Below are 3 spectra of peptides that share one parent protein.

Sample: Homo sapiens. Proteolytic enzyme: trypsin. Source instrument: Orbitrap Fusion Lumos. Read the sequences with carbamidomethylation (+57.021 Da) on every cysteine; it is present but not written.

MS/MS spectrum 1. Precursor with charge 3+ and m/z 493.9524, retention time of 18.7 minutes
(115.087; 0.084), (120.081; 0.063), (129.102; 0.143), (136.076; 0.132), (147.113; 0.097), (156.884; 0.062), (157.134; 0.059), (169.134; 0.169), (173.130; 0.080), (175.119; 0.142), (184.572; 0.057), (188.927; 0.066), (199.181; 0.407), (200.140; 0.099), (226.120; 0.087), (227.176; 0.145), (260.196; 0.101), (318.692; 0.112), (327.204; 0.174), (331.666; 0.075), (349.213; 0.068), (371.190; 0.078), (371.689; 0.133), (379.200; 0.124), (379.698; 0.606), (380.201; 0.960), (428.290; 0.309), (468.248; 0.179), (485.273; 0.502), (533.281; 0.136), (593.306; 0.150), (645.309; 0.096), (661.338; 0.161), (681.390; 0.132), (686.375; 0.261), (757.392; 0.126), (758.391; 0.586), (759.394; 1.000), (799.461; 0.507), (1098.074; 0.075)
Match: KVEQPVIEEPALK
Probability correct: 0.99
Ion assignments:
(115.087; 0.084) = unassigned, (120.081; 0.063) = unassigned, (129.102; 0.143) = y1-H2O, (136.076; 0.132) = unassigned, (147.113; 0.097) = y1, (156.884; 0.062) = unassigned, (157.134; 0.059) = unassigned, (169.134; 0.169) = unassigned, (173.130; 0.080) = unassigned, (175.119; 0.142) = unassigned, (184.572; 0.057) = unassigned, (188.927; 0.066) = unassigned, (199.181; 0.407) = unassigned, (200.140; 0.099) = unassigned, (226.120; 0.087) = unassigned, (227.176; 0.145) = unassigned, (260.196; 0.101) = y2, (318.692; 0.112) = unassigned, (327.204; 0.174) = unassigned, (331.666; 0.075) = unassigned, (349.213; 0.068) = unassigned, (371.190; 0.078) = unassigned, (371.689; 0.133) = unassigned, (379.200; 0.124) = unassigned, (379.698; 0.606) = unassigned, (380.201; 0.960) = unassigned, (428.290; 0.309) = y4, (468.248; 0.179) = b4-NH3, (485.273; 0.502) = b4, (533.281; 0.136) = unassigned, (593.306; 0.150) = unassigned, (645.309; 0.096) = unassigned, (661.338; 0.161) = unassigned, (681.390; 0.132) = b6, (686.375; 0.261) = y6, (757.392; 0.126) = unassigned, (758.391; 0.586) = unassigned, (759.394; 1.000) = unassigned, (799.461; 0.507) = y7, (1098.074; 0.075) = unassigned

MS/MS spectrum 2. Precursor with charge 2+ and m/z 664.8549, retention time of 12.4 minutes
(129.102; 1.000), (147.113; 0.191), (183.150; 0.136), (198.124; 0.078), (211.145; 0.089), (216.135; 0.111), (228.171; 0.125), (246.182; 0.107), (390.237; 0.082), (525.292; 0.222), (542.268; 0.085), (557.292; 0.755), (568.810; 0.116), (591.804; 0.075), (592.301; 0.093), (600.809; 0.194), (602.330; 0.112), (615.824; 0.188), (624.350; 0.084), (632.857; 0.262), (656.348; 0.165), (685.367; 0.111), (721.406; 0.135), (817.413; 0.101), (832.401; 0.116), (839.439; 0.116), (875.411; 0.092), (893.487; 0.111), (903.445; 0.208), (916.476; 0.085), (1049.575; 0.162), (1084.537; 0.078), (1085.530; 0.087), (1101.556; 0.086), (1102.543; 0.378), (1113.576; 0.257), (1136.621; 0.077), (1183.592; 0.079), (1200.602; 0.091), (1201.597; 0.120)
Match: KSPLAM(ox)SHASGVK
Probability correct: 0.99
Ion assignments:
(129.102; 1.000) = y1-H2O, (147.113; 0.191) = y1, (183.150; 0.136) = internal-PL-CO, (198.124; 0.078) = b2-H2O, (211.145; 0.089) = internal-PL, (216.135; 0.111) = b2, (228.171; 0.125) = unassigned, (246.182; 0.107) = y2, (390.237; 0.082) = y4, (525.292; 0.222) = y11-CH4SO(2+), (542.268; 0.085) = b11(2+), (557.292; 0.755) = y11(2+), (568.810; 0.116) = y12-CH4SO(2+), (591.804; 0.075) = b12(2+), (592.301; 0.093) = y12-NH3(2+), (600.809; 0.194) = y12(2+), (602.330; 0.112) = unassigned, (615.824; 0.188) = unassigned, (624.350; 0.084) = unassigned, (632.857; 0.262) = precursor-CH4SO(2+), (656.348; 0.165) = precursor-NH3(2+), (685.367; 0.111) = y7, (721.406; 0.135) = unassigned, (817.413; 0.101) = unassigned, (832.401; 0.116) = y8, (839.439; 0.116) = y9-CH4SO, (875.411; 0.092) = unassigned, (893.487; 0.111) = unassigned, (903.445; 0.208) = y9, (916.476; 0.085) = unassigned, (1049.575; 0.162) = y11-CH4SO, (1084.537; 0.078) = unassigned, (1085.530; 0.087) = unassigned, (1101.556; 0.086) = unassigned, (1102.543; 0.378) = unassigned, (1113.576; 0.257) = y11, (1136.621; 0.077) = unassigned, (1183.592; 0.079) = y12-NH3, (1200.602; 0.091) = y12, (1201.597; 0.120) = y12 isotope
Probable co-eluting peptide: VKDAVEQQGEVK, 2+, precursor 665.35. Ions: 228.171 b2 | 817.413 y7 | 916.476 y8 | 1084.537 b10 | 1102.543 y10

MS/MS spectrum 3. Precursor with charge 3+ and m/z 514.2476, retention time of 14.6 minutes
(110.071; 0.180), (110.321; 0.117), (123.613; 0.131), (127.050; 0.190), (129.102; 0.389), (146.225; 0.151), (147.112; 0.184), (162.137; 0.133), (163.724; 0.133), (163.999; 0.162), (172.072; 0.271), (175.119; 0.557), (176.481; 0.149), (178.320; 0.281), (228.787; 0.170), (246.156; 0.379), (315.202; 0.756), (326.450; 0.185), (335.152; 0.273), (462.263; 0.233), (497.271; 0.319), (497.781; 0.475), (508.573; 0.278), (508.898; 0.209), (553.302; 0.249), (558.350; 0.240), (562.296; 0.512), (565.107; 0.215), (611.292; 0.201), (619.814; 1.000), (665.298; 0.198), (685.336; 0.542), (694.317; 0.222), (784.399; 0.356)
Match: GNMDEAHIDQVRR
Probability correct: 0.99
Ion assignments:
(110.071; 0.180) = immonium H, (110.321; 0.117) = unassigned, (123.613; 0.131) = unassigned, (127.050; 0.190) = unassigned, (129.102; 0.389) = unassigned, (146.225; 0.151) = unassigned, (147.112; 0.184) = unassigned, (162.137; 0.133) = unassigned, (163.724; 0.133) = unassigned, (163.999; 0.162) = unassigned, (172.072; 0.271) = b2, (175.119; 0.557) = y1, (176.481; 0.149) = unassigned, (178.320; 0.281) = unassigned, (228.787; 0.170) = unassigned, (246.156; 0.379) = unassigned, (315.202; 0.756) = unassigned, (326.450; 0.185) = unassigned, (335.152; 0.273) = unassigned, (462.263; 0.233) = y7(2+), (497.271; 0.319) = unassigned, (497.781; 0.475) = y8(2+), (508.573; 0.278) = precursor-NH3(3+), (508.898; 0.209) = unassigned, (553.302; 0.249) = y9-H2O(2+), (558.350; 0.240) = y4, (562.296; 0.512) = y9(2+), (565.107; 0.215) = unassigned, (611.292; 0.201) = unassigned, (619.814; 1.000) = y10(2+), (665.298; 0.198) = unassigned, (685.336; 0.542) = y11(2+), (694.317; 0.222) = unassigned, (784.399; 0.356) = unassigned

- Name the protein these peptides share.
  Lysine-rich nucleolar protein 1 (KNOP1, Q1ED39).

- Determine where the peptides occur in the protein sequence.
  KSPLAMSHASGVK (118-130), KVEQPVIEEPALK (275-287), GNMDEAHIDQVRR (320-332).

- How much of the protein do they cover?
  Out of 458 residues, 39; that is 9%.